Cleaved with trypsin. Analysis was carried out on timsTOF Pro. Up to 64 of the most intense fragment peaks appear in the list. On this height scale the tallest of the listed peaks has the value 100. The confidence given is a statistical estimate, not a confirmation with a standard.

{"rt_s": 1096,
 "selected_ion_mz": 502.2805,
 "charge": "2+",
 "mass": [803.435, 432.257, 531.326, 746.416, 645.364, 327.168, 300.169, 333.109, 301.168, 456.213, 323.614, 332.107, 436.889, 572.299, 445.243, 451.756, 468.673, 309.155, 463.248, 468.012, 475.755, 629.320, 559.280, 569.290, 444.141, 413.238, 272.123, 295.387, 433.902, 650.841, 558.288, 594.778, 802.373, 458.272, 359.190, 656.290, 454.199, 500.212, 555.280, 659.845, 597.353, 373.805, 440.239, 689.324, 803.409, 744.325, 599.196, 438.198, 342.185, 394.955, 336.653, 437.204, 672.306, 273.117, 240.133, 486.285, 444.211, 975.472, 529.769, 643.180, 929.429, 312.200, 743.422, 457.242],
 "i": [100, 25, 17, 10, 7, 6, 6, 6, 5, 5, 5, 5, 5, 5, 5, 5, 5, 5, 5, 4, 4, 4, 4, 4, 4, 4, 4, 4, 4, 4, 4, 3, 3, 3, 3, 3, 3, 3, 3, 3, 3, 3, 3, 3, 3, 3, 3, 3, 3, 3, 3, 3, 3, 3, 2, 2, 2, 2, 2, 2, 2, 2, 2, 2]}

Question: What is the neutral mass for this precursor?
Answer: Multiplying (m/z − 1.00728) by 2 gives a neutral mass of 1002.546 Da.

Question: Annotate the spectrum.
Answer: 240.13 -> b3-H2O, 273.12 -> int GTN, 359.19 -> b4, 432.26 -> y4, 451.76 -> y9(2+), 456.21 -> b5-NH3, 531.33 -> y5, 555.28 -> b6-NH3, 572.30 -> b6, 645.36 -> y6, 746.42 -> y7, 803.44 -> y8

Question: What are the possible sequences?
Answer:
#1 TVGTNVISGR, 0.99

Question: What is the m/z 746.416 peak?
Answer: That's y7 at m/z 746.416, in other words the last 7 residues (TNVISGR), charge 1+.

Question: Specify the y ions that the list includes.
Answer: y4, y5, y6, y7, y8 and y9.

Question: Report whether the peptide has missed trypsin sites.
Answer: It has none.